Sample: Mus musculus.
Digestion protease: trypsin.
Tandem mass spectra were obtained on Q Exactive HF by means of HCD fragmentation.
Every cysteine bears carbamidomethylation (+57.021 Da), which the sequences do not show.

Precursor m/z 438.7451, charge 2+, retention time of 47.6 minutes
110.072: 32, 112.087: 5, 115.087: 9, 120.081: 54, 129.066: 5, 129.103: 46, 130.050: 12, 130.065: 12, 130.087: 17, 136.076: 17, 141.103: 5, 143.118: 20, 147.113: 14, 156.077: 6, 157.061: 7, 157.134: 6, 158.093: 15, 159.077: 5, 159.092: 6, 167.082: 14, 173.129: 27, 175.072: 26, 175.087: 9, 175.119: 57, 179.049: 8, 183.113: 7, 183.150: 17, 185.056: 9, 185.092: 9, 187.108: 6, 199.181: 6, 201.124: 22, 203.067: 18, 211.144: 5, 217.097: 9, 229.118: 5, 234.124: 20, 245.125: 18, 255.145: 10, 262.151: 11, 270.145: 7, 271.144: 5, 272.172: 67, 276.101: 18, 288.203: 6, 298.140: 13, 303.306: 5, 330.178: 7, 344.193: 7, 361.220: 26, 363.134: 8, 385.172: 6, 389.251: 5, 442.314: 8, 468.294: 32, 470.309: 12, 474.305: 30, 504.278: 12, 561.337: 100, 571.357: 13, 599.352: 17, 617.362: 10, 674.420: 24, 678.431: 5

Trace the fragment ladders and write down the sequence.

With m/z 438.7451 and charge 2+, the precursor has a neutral mass of 875.476 Da.

The y series goes from the C-terminus, and its starting value is water plus a proton (19.018):
y1 175.119: +156.101 = R
y2 262.151: +87.032 = S
y3 361.220: +99.069 = V
y4 474.305: +113.085 = L/I
y5 561.337: +87.032 = S
y6 674.420: +113.083 = L/I
Subtract the last y ion from the whole peptide (MH+): 202.06 = a gap that could be A + M, or D + S

Result: <202.06>LSLVSR, incomplete where a mass is shown. I and L are not distinguished.

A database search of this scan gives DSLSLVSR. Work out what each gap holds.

The gap of 202.06 is DS, calculated 202.059.
The peptide's calculated mass is 875.471 Da.

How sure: 99%
Fragment assignments: immonium R-NH3 (112.09), y(1)-NH3+ (158.09), a(2)+ (175.07), y(1)+ (175.12), b(2)-H2O+ (185.06), b(2)+ (203.07), y(2)-NH3+ (245.13), y(2)+ (262.15), b(3)-H2O+ (298.14), y(3)-NH3+ (344.19), y(3)+ (361.22), b(4)-H2O+ (385.17), y(4)+ (474.31), y(5)+ (561.34), y(6)+ (674.42)